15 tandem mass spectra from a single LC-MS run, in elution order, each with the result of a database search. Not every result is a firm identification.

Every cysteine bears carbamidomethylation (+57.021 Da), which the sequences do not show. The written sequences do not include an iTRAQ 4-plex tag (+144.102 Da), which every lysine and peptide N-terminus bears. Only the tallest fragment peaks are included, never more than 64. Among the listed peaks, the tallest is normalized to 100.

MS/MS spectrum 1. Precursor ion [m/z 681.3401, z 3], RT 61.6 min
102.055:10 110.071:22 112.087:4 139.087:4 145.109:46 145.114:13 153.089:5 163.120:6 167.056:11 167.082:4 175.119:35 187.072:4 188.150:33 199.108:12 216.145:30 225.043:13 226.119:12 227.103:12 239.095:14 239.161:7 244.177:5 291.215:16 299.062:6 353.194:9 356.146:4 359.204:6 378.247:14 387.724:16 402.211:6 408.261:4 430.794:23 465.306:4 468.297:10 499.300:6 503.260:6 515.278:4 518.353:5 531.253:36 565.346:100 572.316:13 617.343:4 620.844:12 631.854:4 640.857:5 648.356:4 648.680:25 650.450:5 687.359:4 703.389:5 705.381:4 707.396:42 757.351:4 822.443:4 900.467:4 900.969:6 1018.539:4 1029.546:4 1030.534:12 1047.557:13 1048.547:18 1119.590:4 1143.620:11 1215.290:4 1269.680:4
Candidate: AEGEPQ[+0.9840]EES[+79.9663]PLKSK
Conf.: strong
Elemental formula: C76[13C]9H141N19[15N]3O33P
Neutral mass: 2040.998 Da
Fragment ions:
102.055  imm. E
145.109  tag ion
188.150  a1
216.145  b1
291.215  y1
356.146  int. EPQ[+0.9840]
378.247  y2
402.211  b3
430.794  y5 2+
465.306  y6-H3PO4 2+
503.260  a4
531.253  b4
648.680  precursor-H3PO4 3+
650.450  y3
707.396  y10-H3PO4 2+
757.351  b6

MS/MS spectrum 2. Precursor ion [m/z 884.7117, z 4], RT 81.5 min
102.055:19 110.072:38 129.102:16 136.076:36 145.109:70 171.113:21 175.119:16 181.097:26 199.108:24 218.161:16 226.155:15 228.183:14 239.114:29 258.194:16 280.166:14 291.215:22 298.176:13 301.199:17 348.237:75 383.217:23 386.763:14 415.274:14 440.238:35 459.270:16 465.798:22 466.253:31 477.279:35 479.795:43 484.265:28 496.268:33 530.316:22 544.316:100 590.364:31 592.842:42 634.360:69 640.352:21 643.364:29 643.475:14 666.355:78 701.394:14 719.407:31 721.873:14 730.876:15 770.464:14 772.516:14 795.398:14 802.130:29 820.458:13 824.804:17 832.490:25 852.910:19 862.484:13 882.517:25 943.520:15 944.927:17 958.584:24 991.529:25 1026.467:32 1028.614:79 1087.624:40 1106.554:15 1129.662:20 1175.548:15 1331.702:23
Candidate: THTPS[+79.9663]PTSPKSNS[+79.9663]PQKHTPVLELEGK picked at isotope +2
Conf.: very weak
Close rivals: THTPS[+79.9663]PTS[+79.9663]PKSNSPQKHTPVLELEGK picked at isotope +2 (very weak); THTPSPTS[+79.9663]PKSNS[+79.9663]PQKHTPVLELEGK picked at isotope +2 (very weak); THTPS[+79.9663]PTSPKS[+79.9663]NSPQKHTPVLELEGK picked at isotope +2 (very weak)
Neutral mass: 3534.818 Da (M+2 peak)
Fragment ions under the best match:
102.055  imm. E
110.072  imm. H
145.109  tag ion
218.161  a1
280.166  int. TPV-H2O
291.215  y1
298.176  int. TPV
348.237  y2
383.217  b2
459.270  y3-H2O
466.253  b3-H2O
477.279  y3
484.265  b3
590.364  y4
701.394  y5-H2O
719.407  y5
832.490  y6
882.517  y13 2+
1028.614  y8
1129.662  y9

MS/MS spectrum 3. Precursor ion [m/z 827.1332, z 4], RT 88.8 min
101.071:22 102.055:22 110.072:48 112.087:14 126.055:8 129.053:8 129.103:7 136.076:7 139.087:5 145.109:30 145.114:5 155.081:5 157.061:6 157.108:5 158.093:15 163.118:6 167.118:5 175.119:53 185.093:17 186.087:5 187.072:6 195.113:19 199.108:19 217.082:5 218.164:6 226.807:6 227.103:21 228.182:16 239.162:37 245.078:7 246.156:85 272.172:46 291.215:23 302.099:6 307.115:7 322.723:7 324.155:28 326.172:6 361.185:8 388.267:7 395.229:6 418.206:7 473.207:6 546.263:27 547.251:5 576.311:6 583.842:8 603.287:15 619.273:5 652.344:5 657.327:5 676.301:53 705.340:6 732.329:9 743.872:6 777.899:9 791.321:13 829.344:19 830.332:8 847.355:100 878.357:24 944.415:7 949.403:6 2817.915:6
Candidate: TDGQGEDPPEVLEEEKAQNASDGNSGDAR picked at isotope +2
Conf.: moderate
Close rivals: TDGQGEDPPEVLEEEKAQN[+0.9840]ASDGNSGDAR picked at isotope +1 (very weak)
Neutral mass: 3304.504 Da (M+2 peak)
Fragment ions under the best match:
101.071  imm. Q
102.055  imm. E
112.087  imm. R-NH3
145.109  tag ion
157.108  y1-H2O
158.093  y1-NH3
167.118  int. PP-CO
175.119  y1
186.087  int. GQ
187.072  int. GE
195.113  int. PP
199.108  int. PE-CO
217.082  int. ED-CO
218.164  a1
227.103  int. PE
245.078  int. ED
246.156  b1
302.099  int. GED
324.155  int. PPE
326.172  int. PEV
361.185  b2
418.206  b3
546.263  b4
603.287  b5
619.273  y6
676.301  y7
732.329  b6
791.321  y8
829.344  b7-H2O
830.332  b7-NH3
847.355  b7
878.357  y9
944.415  b8
949.403  y10

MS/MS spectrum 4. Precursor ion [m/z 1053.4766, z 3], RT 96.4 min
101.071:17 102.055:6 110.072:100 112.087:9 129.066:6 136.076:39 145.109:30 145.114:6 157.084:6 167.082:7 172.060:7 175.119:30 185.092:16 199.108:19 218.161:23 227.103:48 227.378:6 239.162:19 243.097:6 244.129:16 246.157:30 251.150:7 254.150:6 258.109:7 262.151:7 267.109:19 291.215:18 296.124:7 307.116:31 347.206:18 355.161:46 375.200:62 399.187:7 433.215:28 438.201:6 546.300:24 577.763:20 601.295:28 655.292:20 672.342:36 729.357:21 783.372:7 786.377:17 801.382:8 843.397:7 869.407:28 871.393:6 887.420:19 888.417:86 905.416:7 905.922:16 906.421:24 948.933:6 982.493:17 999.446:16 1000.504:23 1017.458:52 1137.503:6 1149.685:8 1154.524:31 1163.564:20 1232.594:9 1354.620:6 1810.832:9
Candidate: TEPEQGTLYSPEQTSLHESEGS[+79.9663]LGNSR picked at isotope +1
Conf.: very strong
Elemental formula: C125[13C]3H202N36[15N]O54P
Neutral mass: 3157.408 Da (M+1 peak)
Fragment ions:
101.071  imm. Q
102.055  imm. E
110.072  imm. H
112.087  imm. R-NH3
136.076  imm. Y
145.109  tag ion
167.082  int. SP-H2O
175.119  y1
185.092  int. SP
199.108  int. EP-CO
218.161  a1
227.103  int. EP
246.157  b1
251.150  int. LH
258.109  int. EQ
262.151  y2
267.109  int. HE
347.206  a2
355.161  int. PEQ
375.200  b2
433.215  y4
546.300  y5
577.763  y11-H3PO4 2+
601.295  b4
672.342  y7-H3PO4
729.357  b5
786.377  b6
801.382  y8-H3PO4
869.407  b7-H2O
887.420  b7
888.417  y9-H3PO4
905.416  y17-H3PO4 2+
905.922  y17-H3PO4 2+ isotope
906.421  y17-H3PO4 2+ 2nd isotope
948.933  y18-H3PO4 2+
982.493  b8-H2O
1000.504  b8
1017.458  y10-H3PO4
1154.524  y11-H3PO4
1163.564  b9
1232.594  b10-H2O

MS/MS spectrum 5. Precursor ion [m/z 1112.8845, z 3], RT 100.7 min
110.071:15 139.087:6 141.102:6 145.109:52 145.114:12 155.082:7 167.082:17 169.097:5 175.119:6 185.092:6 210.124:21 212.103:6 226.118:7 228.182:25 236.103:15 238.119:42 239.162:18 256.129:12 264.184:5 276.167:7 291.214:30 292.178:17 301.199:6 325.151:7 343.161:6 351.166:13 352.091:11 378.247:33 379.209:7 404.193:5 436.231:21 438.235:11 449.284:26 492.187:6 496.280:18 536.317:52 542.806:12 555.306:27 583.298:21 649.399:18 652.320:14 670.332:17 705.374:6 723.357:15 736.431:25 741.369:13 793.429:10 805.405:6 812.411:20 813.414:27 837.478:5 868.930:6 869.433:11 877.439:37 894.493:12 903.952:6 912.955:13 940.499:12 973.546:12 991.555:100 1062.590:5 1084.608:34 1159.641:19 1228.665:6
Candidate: FSGFSAAKPNNSEQAPSS[+79.9663]PAPGTSLSASK picked at isotope +2
Conf.: strong
Elemental formula: C133[13C]9H225N37[15N]3O50P
Neutral mass: 3335.632 Da (M+2 peak)
Fragment ions:
141.102  int. AP-CO
145.109  tag ion
155.082  int. PG
167.082  int. PS-H2O
169.097  int. AP
185.092  int. PS
212.103  int. PN
226.118  int. APG
238.119  int. APS-H2O
256.129  int. APS
264.184  a1
291.214  y1
292.178  b1
343.161  int. PGTS
352.091  int. PSS[+79.9663]
378.247  y2
379.209  b2
436.231  b3
449.284  y3
496.280  y9 2+
536.317  y4
542.806  b8 2+
555.306  a4
583.298  b4
649.399  y5
652.320  b5-H2O
670.332  b5
705.374  b11 2+
723.357  b6-H2O
736.431  y6
741.369  b6
812.411  b7
813.414  b13 2+
837.478  y7
868.930  b14-NH3 2+
869.433  b14-NH3 2+ isotope
877.439  b14 2+
894.493  y8
903.952  b15-H2O 2+
912.955  b15 2+
973.546  y9-H2O
991.555  y9
1062.590  y10
1084.608  b8
1159.641  y11
1228.665  y12-H3PO4

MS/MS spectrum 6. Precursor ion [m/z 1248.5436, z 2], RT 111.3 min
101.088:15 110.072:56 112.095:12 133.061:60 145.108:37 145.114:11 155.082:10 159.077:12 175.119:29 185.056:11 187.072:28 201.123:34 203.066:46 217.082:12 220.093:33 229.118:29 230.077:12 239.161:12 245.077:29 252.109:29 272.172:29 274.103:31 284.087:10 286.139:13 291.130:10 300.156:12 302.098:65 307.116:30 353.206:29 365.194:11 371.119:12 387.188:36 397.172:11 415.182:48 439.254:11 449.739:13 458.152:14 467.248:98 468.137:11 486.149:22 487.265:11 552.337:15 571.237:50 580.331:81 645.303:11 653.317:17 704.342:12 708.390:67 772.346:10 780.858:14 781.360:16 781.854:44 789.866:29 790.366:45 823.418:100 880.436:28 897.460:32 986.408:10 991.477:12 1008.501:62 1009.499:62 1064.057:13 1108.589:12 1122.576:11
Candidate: AHNLQDGQLS[+79.9663]DTGDLGEDIASN picked at isotope +2
Conf.: strong
Close rivals: AHNLQDGQLSDT[+79.9663]GDLGEDIASN picked at isotope +2 (very weak)
Elemental formula: C95[13C]3H157N29[15N]O44P
Neutral mass: 2495.073 Da (M+2 peak)
Fragment ions under the best match:
110.072  imm. H
133.061  y1
145.108  tag ion
159.077  int. TG
187.072  int. GE
201.123  int. DL-CO
203.066  y2-NH3
217.082  int. DT
220.093  y2
229.118  int. DL
245.077  int. ED
252.109  int. HN
274.103  y3-NH3
284.087  int. GED-H2O
286.139  int. GDL
291.130  y3
300.156  int. LGE
302.098  int. GED
353.206  b2
365.194  int. HNL
387.188  y4-NH3
415.182  int. DLGE
439.254  a3
467.248  b3
552.337  a4
580.331  b4
653.317  b11-H3PO4 2+
708.390  b5
789.866  b14-H3PO4 2+
790.366  b14-H3PO4 2+ isotope
823.418  b6
880.436  b7
991.477  b8-NH3
1008.501  b8
1009.499  b8 isotope

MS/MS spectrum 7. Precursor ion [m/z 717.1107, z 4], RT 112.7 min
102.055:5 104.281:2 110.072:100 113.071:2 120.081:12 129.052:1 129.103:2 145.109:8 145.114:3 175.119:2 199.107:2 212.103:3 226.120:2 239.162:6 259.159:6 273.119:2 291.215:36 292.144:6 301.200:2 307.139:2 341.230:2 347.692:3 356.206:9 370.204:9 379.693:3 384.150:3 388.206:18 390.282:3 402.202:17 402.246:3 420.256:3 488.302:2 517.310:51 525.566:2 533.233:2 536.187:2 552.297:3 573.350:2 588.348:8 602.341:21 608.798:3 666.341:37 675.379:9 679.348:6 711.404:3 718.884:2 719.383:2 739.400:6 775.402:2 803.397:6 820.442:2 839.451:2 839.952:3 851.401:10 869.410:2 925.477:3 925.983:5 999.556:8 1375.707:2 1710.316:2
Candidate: M[+15.9949]LFNHIGDGALPRS[+79.9663]DPNLSAPEK picked at isotope +2
Conf.: very strong
Elemental formula: C116[13C]6H196N33[15N]2O40PS
Neutral mass: 2864.414 Da (M+2 peak)
Fragment ions:
102.055  imm. E
110.072  imm. H
120.081  imm. F
145.109  tag ion
212.103  int. PN
259.159  y3 2+
291.215  y1
292.144  b1
341.230  b2-CH4SO
402.202  b5 2+
402.246  y2-H2O
420.256  y2
488.302  b3-CH4SO
517.310  y3
536.187  int. PRS[+79.9663]D
552.297  b3
588.348  y4
602.341  b4-CH4SO
608.798  b10 2+
666.341  b4
675.379  y5
718.884  y12-H3PO4 2+
719.383  y12-H3PO4 2+ isotope
739.400  b5-CH4SO
775.402  a5
803.397  b5
839.451  y15-H3PO4 2+
839.952  y15-H3PO4 2+ isotope
925.477  y17-H3PO4 2+
925.983  y17-H3PO4 2+ isotope
999.556  y8

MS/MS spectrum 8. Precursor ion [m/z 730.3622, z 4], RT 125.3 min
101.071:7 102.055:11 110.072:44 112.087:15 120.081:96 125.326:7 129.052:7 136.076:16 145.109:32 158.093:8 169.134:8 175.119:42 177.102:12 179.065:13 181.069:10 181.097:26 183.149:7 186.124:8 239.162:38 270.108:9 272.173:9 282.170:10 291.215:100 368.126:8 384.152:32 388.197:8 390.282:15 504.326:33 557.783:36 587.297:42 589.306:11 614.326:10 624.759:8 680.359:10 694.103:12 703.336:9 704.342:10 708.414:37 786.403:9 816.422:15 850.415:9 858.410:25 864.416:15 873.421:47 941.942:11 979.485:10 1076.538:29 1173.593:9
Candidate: SPLLS[+79.9663]ASHSGNVTPTAPPYLQESSPR picked at isotope +1
Conf.: weak
Close rivals: S[+79.9663]PLLSASHSGNVTPTAPPYLQESSPR picked at isotope +1 (weak); SPLLSAS[+79.9663]HSGNVTPTAPPYLQESSPR picked at isotope +1 (very weak)
Neutral mass: 2917.420 Da (M+1 peak)
Fragment ions under the best match:
101.071  imm. Q
102.055  imm. E
110.072  imm. H
112.087  imm. R-NH3
136.076  imm. Y
145.109  tag ion
158.093  y1-NH3
175.119  y1
272.173  y2
587.297  y10 2+
589.306  b11-H3PO4 2+
703.336  y6
704.342  y6 isotope
816.422  y7
864.416  b16-NH3 2+
979.485  y8
1076.538  y9
1173.593  y10

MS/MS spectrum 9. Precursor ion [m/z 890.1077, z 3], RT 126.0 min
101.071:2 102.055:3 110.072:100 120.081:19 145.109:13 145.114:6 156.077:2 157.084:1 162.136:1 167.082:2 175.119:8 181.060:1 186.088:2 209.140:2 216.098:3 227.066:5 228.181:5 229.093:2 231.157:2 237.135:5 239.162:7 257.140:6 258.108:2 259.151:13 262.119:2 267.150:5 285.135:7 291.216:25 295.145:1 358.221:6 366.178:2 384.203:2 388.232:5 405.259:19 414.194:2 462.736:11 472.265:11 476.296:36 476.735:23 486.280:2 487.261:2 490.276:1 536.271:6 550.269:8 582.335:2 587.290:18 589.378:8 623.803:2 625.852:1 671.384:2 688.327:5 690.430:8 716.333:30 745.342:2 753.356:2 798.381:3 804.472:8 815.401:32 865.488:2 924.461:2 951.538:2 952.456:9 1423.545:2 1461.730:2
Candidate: NVNN[+0.9840]EVHFFENNNFNTIANK
Conf.: very strong
Elemental formula: C112[13C]6H174N32[15N]2O37
Neutral mass: 2667.301 Da
Fragment ions:
102.055  imm. E
110.072  imm. H
120.081  imm. F
145.109  tag ion
186.088  int. AN
209.140  int. VH-CO
216.098  int. NT
229.093  int. NN
231.157  a1
237.135  int. VH
257.140  int. HF-CO
259.151  b1
262.119  int. NF
267.150  int. FF-CO
285.135  int. HF
291.216  y1
295.145  int. FF
358.221  b2
366.178  int. EVH
384.203  int. VHF
388.232  y2-NH3
405.259  y2
472.265  b3
476.296  y3
476.735  b7 2+
550.269  b8 2+
587.290  b4
589.378  y4
623.803  b9 2+
688.327  b10 2+
690.430  y5
716.333  b5
745.342  b11 2+
798.381  b6-NH3
804.472  y6
815.401  b6
924.461  a7
951.538  y7
952.456  b7

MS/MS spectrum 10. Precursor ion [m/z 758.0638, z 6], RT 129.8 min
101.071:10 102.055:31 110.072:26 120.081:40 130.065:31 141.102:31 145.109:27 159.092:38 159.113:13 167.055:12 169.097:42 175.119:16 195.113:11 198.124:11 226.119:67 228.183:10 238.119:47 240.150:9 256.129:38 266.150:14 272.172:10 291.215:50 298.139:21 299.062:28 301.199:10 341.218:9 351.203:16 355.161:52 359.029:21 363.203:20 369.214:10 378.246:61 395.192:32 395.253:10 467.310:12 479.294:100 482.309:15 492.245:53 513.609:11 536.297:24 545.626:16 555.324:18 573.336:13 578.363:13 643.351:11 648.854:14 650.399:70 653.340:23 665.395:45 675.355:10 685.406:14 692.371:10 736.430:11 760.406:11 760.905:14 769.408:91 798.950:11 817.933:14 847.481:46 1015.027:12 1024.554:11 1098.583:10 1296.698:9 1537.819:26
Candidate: HLEELEEKSAT[+79.9663]PPPAEPASLPQEPPKAFSWASVTSK picked at isotope +1
Conf.: strong
Elemental formula: C191[13C]12H318N47[15N]4O64P
Neutral mass: 4542.339 Da (M+1 peak)
Fragment ions:
101.071  imm. Q
102.055  imm. E
110.072  imm. H
120.081  imm. F
141.102  int. PA-CO
145.109  tag ion
159.092  imm. W
169.097  int. PA
195.113  int. PP
198.124  int. PQ-CO
226.119  int. PQ
238.119  int. PAS-H2O
240.150  y3 2+
256.129  int. PAS
266.150  int. PPA
291.215  y1
298.139  int. PAE
355.161  int. PQE
363.203  int. PPPA
369.214  int. PASL
378.246  y2
395.192  int. PPAE
395.253  b2
467.310  int. PPK
479.294  y3
492.245  int. PPPAE
578.363  y4
648.854  b8 2+
653.340  b4
665.395  y5
692.371  b9 2+
736.430  y6
769.408  b11-H3PO4 2+
798.950  y12 2+
817.933  b12-H3PO4 2+
847.481  y13 2+
1015.027  b16-H3PO4 2+
1024.554  y16 2+
1296.698  b8
1537.819  b11-H3PO4

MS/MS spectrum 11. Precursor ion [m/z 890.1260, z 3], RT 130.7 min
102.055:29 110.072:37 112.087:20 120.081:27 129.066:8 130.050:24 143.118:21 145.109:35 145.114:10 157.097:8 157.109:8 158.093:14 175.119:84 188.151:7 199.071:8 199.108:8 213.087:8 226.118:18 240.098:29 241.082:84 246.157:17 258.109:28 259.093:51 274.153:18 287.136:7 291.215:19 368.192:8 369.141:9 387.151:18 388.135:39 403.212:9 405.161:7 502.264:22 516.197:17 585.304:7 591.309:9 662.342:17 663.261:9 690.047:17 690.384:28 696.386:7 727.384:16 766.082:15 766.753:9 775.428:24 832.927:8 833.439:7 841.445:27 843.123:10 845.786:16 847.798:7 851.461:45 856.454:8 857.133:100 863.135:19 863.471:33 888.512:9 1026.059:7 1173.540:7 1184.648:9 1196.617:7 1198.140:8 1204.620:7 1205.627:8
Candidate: ELDT[+79.9663]VRGSLGRENQLLASLSER picked at isotope +1
Conf.: weak
Close rivals: ELDTVRGS[+79.9663]LGRENQLLASLSER picked at isotope +1 (weak)
Neutral mass: 2667.356 Da (M+1 peak)
Fragment ions under the best match:
102.055  imm. E
112.087  imm. R-NH3
145.109  tag ion
157.109  y1-H2O
158.093  y1-NH3
175.119  y1
246.157  a1
274.153  b1
287.136  y2-NH3
502.264  b3
585.304  b4-H3PO4
591.309  y5
662.342  y6
775.428  y7
841.445  b14-H3PO4 2+
856.454  y16-H2O 2+
857.133  precursor-H3PO4 3+
888.512  y8
1198.140  b21-H3PO4 2+

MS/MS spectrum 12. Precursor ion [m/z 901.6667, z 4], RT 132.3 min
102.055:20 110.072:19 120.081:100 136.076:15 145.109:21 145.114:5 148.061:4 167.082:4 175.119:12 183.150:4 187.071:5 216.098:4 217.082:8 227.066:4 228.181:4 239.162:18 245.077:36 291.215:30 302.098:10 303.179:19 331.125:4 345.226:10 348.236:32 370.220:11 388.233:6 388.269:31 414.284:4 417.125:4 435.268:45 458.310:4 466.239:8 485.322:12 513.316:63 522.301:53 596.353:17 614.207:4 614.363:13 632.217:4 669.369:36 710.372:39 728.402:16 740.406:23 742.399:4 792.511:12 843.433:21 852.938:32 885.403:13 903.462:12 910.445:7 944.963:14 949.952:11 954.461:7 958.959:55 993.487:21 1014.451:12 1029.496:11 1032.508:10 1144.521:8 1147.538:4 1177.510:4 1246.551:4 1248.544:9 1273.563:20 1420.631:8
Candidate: ASPITNDGEDEFVPS[+79.9663]DGLDKDEYAFSSGK picked at isotope +1
Conf.: very strong
Elemental formula: C145[13C]9H233N35[15N]3O59P
Neutral mass: 3602.638 Da (M+1 peak)
Fragment ions:
102.055  imm. E
120.081  imm. F
136.076  imm. Y
145.109  tag ion
187.071  int. GE
216.098  int. TN
217.082  int. ED-CO
227.066  int. ED-H2O
245.077  int. ED
291.215  y1
302.098  int. DGE
303.179  b2
331.125  int. TND
348.236  y2
388.233  int. DK
417.125  int. DGED
435.268  y3
485.322  a4
513.316  b4
522.301  y4
596.353  b5-H2O
614.363  b5
669.369  y5
710.372  y10 2+
728.402  b6
740.406  y6
843.433  b7
852.938  y13 2+
903.462  y7
910.445  y14 2+
944.963  y15-H3PO4 2+
993.487  y16-H3PO4 2+
1029.496  b9
1032.508  y8
1144.521  b10
1147.538  y9
1273.563  b11
1420.631  b12

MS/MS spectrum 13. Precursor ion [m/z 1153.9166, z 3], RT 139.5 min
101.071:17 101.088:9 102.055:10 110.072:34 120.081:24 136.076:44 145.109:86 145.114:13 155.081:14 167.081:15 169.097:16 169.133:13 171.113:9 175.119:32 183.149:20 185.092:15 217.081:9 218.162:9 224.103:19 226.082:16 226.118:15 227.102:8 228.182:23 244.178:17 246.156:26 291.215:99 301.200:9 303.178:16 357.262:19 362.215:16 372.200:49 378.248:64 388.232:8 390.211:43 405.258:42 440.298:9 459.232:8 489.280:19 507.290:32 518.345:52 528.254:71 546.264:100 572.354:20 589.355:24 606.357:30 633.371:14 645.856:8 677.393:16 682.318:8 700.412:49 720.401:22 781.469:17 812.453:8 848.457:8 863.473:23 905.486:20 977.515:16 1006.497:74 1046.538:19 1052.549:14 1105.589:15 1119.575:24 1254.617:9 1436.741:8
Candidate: TGSSS[+79.9663]PPGGLSKPGSQLDSMLGSLQSDLNK picked at isotope +2
Conf.: moderate
Close rivals: TGSS[+79.9663]SPPGGLSKPGSQLDSMLGSLQSDLNK picked at isotope +2 (very weak)
Neutral mass: 3458.728 Da (M+2 peak)
Fragment ions under the best match:
101.071  imm. Q
145.109  tag ion
218.162  a1
246.156  b1
291.215  y1
303.178  b2
362.215  a3
372.200  b3-H2O
388.232  y2-NH3
390.211  b3
405.258  y2
459.232  b4-H2O
518.345  y3
546.264  b5-H3PO4
633.371  y4
720.401  y5
848.457  y6
1105.589  y9
1436.741  y12

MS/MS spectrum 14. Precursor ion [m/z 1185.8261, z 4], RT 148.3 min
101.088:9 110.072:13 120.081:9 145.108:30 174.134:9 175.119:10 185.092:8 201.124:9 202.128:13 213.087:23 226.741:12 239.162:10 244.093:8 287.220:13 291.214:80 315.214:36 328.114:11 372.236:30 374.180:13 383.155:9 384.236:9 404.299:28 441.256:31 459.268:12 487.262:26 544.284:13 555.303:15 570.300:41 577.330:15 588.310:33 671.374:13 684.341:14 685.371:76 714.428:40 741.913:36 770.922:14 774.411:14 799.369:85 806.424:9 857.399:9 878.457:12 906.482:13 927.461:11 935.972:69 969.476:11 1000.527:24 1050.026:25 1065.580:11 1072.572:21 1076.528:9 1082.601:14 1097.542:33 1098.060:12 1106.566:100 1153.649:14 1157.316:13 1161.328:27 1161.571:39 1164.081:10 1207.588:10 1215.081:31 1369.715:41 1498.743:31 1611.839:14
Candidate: GLGS[+79.9663]NEDGLQKLGSEDVESQDPDSTSLLESEAPRDYFLK picked at isotope +2
Conf.: very strong
Elemental formula: C191[13C]9H318N50[15N]3O77P
Neutral mass: 4739.275 Da (M+2 peak)
Fragment ions:
120.081  imm. F
145.108  tag ion
174.134  a1
185.092  int. DP-CO
201.124  int. SL
202.128  b1
213.087  int. DP
244.093  int. NE
287.220  a2
291.214  y1
315.214  b2
328.114  int. DPD
372.236  b3
404.299  y2
441.256  b4-H3PO4
555.303  b5-H3PO4
577.330  y8 2+
684.341  b6-H3PO4
685.371  y10 2+
714.428  y4
741.913  b12-H3PO4 2+
799.369  b7-H3PO4
806.424  y12 2+
878.457  b15-H3PO4 2+
906.482  y14 2+
927.461  b15 2+
935.972  b16-H3PO4 2+
969.476  b9-H3PO4
1000.527  y16 2+
1050.026  b18-H3PO4 2+
1065.580  y7-NH3
1082.601  y7
1097.542  b10-H3PO4
1098.060  y18-NH3 2+
1106.566  y18 2+
1153.649  y8
1164.081  y19 2+
1215.081  b21-H3PO4 2+
1369.715  y10
1498.743  y11
1611.839  y12

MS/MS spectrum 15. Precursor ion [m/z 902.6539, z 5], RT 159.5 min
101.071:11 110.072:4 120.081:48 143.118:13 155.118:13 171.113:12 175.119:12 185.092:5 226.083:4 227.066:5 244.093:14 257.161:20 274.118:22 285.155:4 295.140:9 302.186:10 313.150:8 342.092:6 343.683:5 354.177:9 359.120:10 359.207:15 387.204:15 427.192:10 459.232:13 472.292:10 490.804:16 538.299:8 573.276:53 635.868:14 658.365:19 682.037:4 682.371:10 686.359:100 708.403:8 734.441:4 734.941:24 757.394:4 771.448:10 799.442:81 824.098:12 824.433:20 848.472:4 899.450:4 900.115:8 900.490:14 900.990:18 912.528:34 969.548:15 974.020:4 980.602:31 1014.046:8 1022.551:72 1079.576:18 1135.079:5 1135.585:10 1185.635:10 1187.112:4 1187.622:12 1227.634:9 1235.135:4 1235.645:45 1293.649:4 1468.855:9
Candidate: QGENLILGFS[+79.9663]IGGGIDQDPSQNPFSEDKTDKGIYVTR picked at isotope +1
Conf.: strong
Elemental formula: C186[13C]9H308N50[15N]3O67P
Neutral mass: 4508.233 Da (M+1 peak)
Fragment ions:
101.071  imm. Q
120.081  imm. F
143.118  int. LG-CO
171.113  int. LG
175.119  y1
185.092  int. PS
226.083  int. EN-H2O
244.093  int. EN
285.155  int. IGGG
295.140  int. PSQ-H2O
313.150  int. PSQ
359.120  int. DQD
427.192  int. PSQN
459.232  b3
490.804  y7 2+
538.299  y4
573.276  b4
658.365  a5
682.037  y15 3+
682.371  y15 3+ isotope
686.359  b5
708.403  y6
734.941  y10 2+
771.448  a6
799.442  b6
824.098  y19 3+
824.433  y19 3+ isotope
900.490  y13 2+
900.990  y13 2+ isotope
912.528  b7
969.548  b8
974.020  y14 2+
980.602  y7
1014.046  y15-NH3 2+
1022.551  y15 2+
1079.576  y16 2+
1135.079  y17-NH3 2+
1135.585  y17-NH3 2+ isotope
1185.635  b10-H3PO4
1187.112  y18 2+
1187.622  y18 2+ isotope
1235.645  y19 2+

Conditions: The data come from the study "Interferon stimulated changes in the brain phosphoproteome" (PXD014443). Sample organism: Mus musculus. The sample: material: primary astrocytes; extract: singly phosphorylated peptides; fraction: 2. The digesting enzyme was trypsin. Mass spectrometer: Q Exactive.